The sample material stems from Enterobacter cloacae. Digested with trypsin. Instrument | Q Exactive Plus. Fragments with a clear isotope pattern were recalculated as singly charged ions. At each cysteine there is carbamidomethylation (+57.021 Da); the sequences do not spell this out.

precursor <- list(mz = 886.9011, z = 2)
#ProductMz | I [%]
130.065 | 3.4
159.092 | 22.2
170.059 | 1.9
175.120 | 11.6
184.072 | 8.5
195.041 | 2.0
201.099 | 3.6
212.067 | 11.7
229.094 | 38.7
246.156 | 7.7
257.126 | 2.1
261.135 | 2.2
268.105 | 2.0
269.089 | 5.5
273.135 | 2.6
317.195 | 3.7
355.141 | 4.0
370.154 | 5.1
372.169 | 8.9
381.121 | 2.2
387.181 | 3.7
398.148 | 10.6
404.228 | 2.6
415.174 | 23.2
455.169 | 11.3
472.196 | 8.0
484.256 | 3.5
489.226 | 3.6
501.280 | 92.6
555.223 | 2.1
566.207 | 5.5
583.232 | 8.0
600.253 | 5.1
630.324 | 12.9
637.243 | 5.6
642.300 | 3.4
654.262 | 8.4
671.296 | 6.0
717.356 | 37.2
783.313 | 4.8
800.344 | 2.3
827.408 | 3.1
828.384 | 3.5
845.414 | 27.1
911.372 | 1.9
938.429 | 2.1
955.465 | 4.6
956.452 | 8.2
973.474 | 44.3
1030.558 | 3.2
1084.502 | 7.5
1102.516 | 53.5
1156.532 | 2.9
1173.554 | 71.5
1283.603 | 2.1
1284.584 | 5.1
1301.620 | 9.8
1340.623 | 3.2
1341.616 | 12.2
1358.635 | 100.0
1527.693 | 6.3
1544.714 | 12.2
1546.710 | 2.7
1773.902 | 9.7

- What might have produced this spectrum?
  1. NNWGQAEQQSEPSAAR (prob. 0.99)

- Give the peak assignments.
  159.092,immonium W
175.120,y1
201.099,a2
212.067,b2-NH3
229.094,b2
246.156,y2
257.126,internal-QQ
317.195,y3
372.169,internal-WGQ
387.181,a3
398.148,b3-NH3
404.228,y4
415.174,b3
455.169,b4-NH3
472.196,b4
484.256,y5-NH3
501.280,y5
583.232,b5-NH3
600.253,b5
630.324,y6
642.300,y12-H2O++
654.262,b6-NH3
671.296,b6
717.356,y7
783.313,b7-NH3
827.408,y8-H2O
828.384,y8-NH3
845.414,y8
911.372,b8-NH3
955.465,y9-H2O
956.452,y9-NH3
973.474,y9
1084.502,y10-H2O
1102.516,y10
1156.532,y11-NH3
1173.554,y11
1283.603,y12-H2O
1284.584,y12-NH3
1301.620,y12
1340.623,y13-H2O
1341.616,y13-NH3
1358.635,y13
1544.714,y14

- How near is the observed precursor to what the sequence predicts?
  Compared with the calculated m/z (886.9010), the error amounts to +0.1 ppm.

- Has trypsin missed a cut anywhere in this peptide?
  Zero missed sites.

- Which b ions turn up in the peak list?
  b2, b3, b4, b5 and b6.

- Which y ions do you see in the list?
  y1, y2, y3, y4, y5, y6, y7, y8, y9, y10, y11, y12, y13 and y14.